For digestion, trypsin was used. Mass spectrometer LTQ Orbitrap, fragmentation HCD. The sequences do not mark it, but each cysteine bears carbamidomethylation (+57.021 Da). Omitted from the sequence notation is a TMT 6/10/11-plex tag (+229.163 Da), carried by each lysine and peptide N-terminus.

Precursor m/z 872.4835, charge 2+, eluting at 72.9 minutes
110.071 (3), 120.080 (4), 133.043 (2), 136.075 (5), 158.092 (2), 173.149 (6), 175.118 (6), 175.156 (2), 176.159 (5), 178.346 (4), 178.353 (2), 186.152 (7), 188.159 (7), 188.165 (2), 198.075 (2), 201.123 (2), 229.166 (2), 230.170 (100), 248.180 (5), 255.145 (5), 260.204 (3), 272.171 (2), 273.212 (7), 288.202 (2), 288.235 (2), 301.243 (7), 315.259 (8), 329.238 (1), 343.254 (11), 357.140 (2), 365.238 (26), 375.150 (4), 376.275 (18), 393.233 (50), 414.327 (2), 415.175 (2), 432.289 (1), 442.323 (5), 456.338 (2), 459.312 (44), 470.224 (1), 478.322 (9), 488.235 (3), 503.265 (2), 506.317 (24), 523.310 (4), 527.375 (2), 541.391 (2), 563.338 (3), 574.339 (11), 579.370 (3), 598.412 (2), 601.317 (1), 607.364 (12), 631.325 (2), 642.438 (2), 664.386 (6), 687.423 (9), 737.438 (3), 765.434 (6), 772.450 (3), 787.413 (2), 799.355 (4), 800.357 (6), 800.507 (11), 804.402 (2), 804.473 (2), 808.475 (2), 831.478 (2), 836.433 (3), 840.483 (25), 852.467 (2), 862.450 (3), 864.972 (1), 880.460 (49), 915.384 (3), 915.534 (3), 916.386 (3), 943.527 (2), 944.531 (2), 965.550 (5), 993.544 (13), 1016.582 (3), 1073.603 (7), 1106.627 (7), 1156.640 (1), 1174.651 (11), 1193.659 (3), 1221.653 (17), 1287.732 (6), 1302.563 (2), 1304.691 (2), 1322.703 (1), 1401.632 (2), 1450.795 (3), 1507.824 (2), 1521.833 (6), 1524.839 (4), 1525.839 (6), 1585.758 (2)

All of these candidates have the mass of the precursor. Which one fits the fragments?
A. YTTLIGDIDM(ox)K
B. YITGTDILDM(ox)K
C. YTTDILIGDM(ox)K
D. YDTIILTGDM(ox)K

B, namely YITGTDILDM(ox)K.

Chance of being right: 99%
Ions assigned: intact tag (230.170), b1 (393.233), b6 (880.460), y2-CH4SO (459.312), a1 (365.238), prec-CH4SO++ (840.483), b2 (506.317), y1 (376.275), b9 (1221.653), b7 (993.544), b3 (607.364), y3-CH4SO (574.339), y5-CH4SO (800.507), y9-CH4SO (1174.651), a2 (478.322), y4-CH4SO (687.423), b8 (1106.627), y8-CH4SO (1073.603), b4 (664.386), y10-CH4SO (1287.732), b5 (765.434), imm Y (136.075), a7 (965.550), y2 (523.310), internal TGTD (375.150), a5 (737.438), b6-H2O (862.450), y6-CH4SO (915.534), y7-CH4SO (1016.582), a3 (579.370), a9 (1193.659), b10-CH4SO (1304.691), a6 (852.467)